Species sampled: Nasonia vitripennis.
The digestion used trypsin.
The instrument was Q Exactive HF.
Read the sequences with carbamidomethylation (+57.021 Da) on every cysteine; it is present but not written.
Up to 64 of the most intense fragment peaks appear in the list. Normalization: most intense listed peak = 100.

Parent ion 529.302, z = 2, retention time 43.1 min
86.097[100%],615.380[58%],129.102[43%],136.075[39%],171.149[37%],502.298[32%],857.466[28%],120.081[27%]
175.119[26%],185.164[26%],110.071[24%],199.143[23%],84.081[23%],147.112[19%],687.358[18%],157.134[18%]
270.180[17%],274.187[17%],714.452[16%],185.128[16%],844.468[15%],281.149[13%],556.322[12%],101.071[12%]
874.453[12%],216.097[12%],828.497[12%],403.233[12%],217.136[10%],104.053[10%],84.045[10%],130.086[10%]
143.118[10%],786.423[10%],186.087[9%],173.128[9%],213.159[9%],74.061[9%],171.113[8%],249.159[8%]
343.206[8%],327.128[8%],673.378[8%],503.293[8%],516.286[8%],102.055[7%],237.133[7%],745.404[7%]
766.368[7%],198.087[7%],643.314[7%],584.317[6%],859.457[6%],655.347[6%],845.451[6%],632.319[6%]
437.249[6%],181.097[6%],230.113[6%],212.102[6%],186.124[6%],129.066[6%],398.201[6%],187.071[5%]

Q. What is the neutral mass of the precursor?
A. Computed: 1056.589 Da. Method: (m/z − 1.00728) × 2.

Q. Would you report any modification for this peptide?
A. No, none to report.

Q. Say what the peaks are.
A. 175.119 [y1], 274.187 [y2], 403.233 [y3], 502.298 [y4], 615.380 [y5], 714.452 [y6], 828.497 [y7], 129.066 [b2], 230.113 [b3], 212.102 [b3-18], 327.128 [b4-17], 101.071 [a2], 74.061 [immonium T], 84.045 [immonium E-18], 86.097 [immonium L/I], 102.055 [immonium E]

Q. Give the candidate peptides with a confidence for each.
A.
1. AGTNVLVEVR - 99%

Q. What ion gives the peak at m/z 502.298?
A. m/z 502.298 is due to y4, that is, the last 4 residues (VEVR), charge 1+.

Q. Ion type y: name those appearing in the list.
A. y1, y2, y3, y4, y5, y6 and y7.